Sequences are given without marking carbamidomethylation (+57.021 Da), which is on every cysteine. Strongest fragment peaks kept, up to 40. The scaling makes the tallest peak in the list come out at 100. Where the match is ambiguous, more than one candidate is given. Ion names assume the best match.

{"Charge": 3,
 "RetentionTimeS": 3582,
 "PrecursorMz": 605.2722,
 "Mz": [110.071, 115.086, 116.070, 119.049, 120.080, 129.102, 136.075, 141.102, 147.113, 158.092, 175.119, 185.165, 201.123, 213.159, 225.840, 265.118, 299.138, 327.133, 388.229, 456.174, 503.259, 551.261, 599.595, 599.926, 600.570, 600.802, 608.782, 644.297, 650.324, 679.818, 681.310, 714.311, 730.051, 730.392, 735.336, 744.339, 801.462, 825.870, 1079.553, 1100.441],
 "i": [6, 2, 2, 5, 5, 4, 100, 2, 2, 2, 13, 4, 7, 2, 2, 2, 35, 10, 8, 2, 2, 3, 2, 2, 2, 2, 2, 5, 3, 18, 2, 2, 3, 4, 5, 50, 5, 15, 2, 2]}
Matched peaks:
| m/z | ion |
|---|---|
| 175.12 | y1 +R |
| 388.23 | y3 +NV |
| 503.26 | y4 +D |
| 650.32 | y5 +F |
| 1079.55 | y9 |
| 608.78 | y10^2+ +D[Cation:Na] |
| 644.30 | y11^2+ +A |
| 679.82 | y12^2+ +A |
| 744.34 | y13^2+ +E |
| 825.87 | y14^2+ +Y |
| 327.13 | b2 +YY |
| 456.17 | b3 +E |
| 158.09 | y1-NH3 |
| 735.34 | y13-H2O^2+ |
| 299.14 | a2 |
| 599.60 | precursor-NH3^3+ |
| 201.12 | internal TV |
| 120.08 | imm(F) |
| 136.08 | imm(Y) |
| 599.93 | precursor-NH3^3+ 13C |
First choice: YYEAADTVTQFDNVR with a sodium ion in place of a proton (+21.982 Da); the site is not settled, very likely, 90%
From protein: SWI/SNF complex subunit SMARCC2 (SMARCC2, Q8TAQ2) | Protein's organism: Homo sapiens

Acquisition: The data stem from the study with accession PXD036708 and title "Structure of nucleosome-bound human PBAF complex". Sample: Homo sapiens. Sample details: strain: Expi293F; material: purified recombinant PBAF complex bound to acetylated nucleosome; treatment: DSS cross-linking with ADP-BeF3. Proteins were digested with trypsin. Instrument and fragmentation method: Q Exactive, HCD.